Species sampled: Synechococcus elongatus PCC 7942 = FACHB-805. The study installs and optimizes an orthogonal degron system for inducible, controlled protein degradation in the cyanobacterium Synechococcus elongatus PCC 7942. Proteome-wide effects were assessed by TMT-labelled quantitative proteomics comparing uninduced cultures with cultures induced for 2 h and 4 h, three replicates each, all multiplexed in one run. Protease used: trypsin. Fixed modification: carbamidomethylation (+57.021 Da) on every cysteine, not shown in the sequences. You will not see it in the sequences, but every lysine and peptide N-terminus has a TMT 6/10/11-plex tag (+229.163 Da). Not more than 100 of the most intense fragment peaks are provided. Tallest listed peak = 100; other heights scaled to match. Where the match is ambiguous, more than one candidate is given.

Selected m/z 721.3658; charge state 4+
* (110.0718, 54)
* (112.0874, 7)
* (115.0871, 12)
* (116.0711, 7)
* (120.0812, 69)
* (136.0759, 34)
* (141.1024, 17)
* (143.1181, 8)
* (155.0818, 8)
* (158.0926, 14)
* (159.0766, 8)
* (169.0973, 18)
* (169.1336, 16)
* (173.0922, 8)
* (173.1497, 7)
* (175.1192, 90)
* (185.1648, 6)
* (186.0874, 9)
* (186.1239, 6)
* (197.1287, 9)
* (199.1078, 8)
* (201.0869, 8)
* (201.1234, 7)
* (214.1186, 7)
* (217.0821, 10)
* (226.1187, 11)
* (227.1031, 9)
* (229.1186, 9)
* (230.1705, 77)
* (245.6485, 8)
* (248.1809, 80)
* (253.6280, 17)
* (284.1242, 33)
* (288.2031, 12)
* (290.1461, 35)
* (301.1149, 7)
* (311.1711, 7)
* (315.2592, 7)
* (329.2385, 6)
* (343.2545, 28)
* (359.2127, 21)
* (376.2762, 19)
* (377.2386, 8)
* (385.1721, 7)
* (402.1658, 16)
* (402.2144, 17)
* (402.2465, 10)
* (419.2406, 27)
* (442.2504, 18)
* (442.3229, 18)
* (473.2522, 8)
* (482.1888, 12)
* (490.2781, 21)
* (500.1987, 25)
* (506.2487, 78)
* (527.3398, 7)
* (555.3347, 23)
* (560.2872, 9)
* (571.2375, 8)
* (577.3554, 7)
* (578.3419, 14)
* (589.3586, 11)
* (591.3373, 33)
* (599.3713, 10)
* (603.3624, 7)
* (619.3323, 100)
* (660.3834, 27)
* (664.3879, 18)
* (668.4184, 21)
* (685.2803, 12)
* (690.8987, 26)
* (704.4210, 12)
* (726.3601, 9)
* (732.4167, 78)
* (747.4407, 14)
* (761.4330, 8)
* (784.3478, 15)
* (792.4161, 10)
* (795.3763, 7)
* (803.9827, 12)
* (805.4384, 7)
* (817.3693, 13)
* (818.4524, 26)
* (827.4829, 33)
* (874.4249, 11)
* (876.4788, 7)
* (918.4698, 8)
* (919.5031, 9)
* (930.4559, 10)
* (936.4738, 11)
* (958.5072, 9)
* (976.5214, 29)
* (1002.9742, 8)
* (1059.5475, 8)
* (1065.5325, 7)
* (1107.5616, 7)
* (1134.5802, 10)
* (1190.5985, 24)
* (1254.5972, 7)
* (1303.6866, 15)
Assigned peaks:
m/z 112.0874: immonium R-NH3
m/z 120.0812: immonium F
m/z 158.0926: y1-NH3
m/z 175.1192: y1
m/z 230.1705: whole tag
m/z 284.1242: internal PAD
m/z 301.1149: internal DAN
m/z 359.2127: b1
m/z 385.1721: internal PADT
m/z 402.2144: y3-NH3
m/z 419.2406: y3
m/z 442.2504: b2-CH4SO
m/z 473.2522: y4-NH3
m/z 490.2781: y4
m/z 500.1987: internal PADTD
m/z 506.2487: b2
m/z 555.3347: b3-CH4SO
m/z 571.2375: internal PADTDA
m/z 591.3373: a3
m/z 603.3624: y5
m/z 619.3323: b3
m/z 660.3834: y6
m/z 668.4184: b4-CH4SO
m/z 704.4210: a4
m/z 732.4167: b4
m/z 761.4330: y7
m/z 818.4524: y8
m/z 919.5031: y9
m/z 958.5072: y10-H2O
m/z 976.5214: y10
m/z 1107.5616: y11
m/z 1190.5985: y12-CH4SO
m/z 1254.5972: y12
m/z 1303.6866: y13-CH4SO
Interpretation: EM[Oxidation]LLPADTDANVIM[Oxidation]MGTGTGIAPFR 0.90; alternatively EM[Oxidation]LLPADTDANVIMM[Oxidation]GTGTGIAPFR 0.10
Mods: oxidation on M2 and oxidation on M14; Elemental formula: C121[13C]4H205N30[15N]O40S3; Theoretical neutral mass: 2881.4227 Da; Matched intensity: 52%; Backbone bonds with an ion: 15 of 24; Species: Synechococcus elongatus; Precursor neutral mass: 2881.434 Da